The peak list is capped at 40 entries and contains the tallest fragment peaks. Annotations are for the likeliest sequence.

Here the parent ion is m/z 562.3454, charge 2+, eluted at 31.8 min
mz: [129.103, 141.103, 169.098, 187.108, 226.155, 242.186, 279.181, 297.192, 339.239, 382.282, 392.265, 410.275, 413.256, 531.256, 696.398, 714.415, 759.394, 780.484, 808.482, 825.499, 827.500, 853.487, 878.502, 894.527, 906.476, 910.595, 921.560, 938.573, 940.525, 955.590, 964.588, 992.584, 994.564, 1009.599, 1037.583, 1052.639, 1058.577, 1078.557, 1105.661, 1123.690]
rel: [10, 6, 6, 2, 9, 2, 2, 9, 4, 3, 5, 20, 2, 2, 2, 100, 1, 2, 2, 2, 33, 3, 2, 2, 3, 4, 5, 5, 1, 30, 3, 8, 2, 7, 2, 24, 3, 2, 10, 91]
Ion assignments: 714.415 -> y6 | 827.500 -> y7 +L | 955.590 -> y8 +K | 1052.639 -> y9 +P | 169.098 -> b2 +AP | 297.192 -> b3 +K | 410.275 -> b4 +L | 992.584 -> b9 | 696.398 -> y6-H2O | 938.573 -> y8-NH3 | 279.181 -> b3-H2O | 392.265 -> b4-H2O | 141.103 -> a2 | 382.282 -> a4 | 964.588 -> a9 | 1123.690 -> prec | 226.155 -> internal PK | 242.186 -> internal KL | 339.239 -> internal PKL
Putative peptide: APKLPERTVL
Reliability: secure
Modified residues: none | Monoisotopic mass: 1122.6761 Da | Share of listed intensity explained: 84% | Backbone bonds with an ion: 5 of 9 | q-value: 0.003 | Stretches of unproven order: P5-V9

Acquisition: In terms of species, the sample is from Homo sapiens. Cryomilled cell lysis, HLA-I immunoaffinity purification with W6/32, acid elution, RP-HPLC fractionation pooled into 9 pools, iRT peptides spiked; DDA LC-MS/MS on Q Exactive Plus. There was no protease digestion in this experiment.